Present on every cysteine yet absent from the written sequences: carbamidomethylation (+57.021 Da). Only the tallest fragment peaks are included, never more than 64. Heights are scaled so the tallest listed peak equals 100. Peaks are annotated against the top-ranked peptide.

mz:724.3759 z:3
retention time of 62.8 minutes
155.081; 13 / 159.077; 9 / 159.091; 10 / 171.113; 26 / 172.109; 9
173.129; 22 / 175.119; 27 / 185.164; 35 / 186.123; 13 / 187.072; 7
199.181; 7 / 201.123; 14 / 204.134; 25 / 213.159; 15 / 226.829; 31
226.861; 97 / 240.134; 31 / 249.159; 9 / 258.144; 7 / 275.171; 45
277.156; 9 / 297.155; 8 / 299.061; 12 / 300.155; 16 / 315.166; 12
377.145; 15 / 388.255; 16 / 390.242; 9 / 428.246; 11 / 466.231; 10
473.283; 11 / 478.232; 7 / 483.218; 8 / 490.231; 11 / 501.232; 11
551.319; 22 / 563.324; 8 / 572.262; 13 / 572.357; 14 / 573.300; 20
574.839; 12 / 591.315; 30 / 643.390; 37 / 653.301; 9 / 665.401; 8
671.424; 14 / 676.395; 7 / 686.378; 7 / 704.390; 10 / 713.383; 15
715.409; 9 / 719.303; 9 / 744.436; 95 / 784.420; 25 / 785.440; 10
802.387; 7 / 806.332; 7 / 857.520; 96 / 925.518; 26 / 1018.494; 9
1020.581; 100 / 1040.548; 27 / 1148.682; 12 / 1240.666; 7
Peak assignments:
a2 185.164
y2-H2O 186.123
y2 204.134
b2 213.159
y3-NH3 258.144
y3 275.171
internal KGE-H2O 297.155
internal KGE 315.166
internal DGGF 377.145
y4 388.255
internal IYI 390.242
b9^2+ 466.231
b10-NH3^2+ 501.232
y5 551.319
b7 713.383
b8 784.420
b16-NH3^2+ 802.387
y9 925.518
b10 1018.494
y10 1040.548
y12 1240.666
Peptide candidates:
  IVKGEADAM[+15.9949]SLDGGFIYIAGK | near certain
Modifications: oxidation on M9 | Theoretical neutral mass: 2170.0980 Da | Intensity explained: 28% | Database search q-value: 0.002 | Observed mass: 2170.106 Da

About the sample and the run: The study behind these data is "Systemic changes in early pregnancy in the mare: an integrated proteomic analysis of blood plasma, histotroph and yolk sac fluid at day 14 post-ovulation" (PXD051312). Sample source (organism): Equus caballus. The sample: health: non-pregnant; time: day 14 post-ovulation. Digestion: trypsin. Peptides were fragmented with HCD.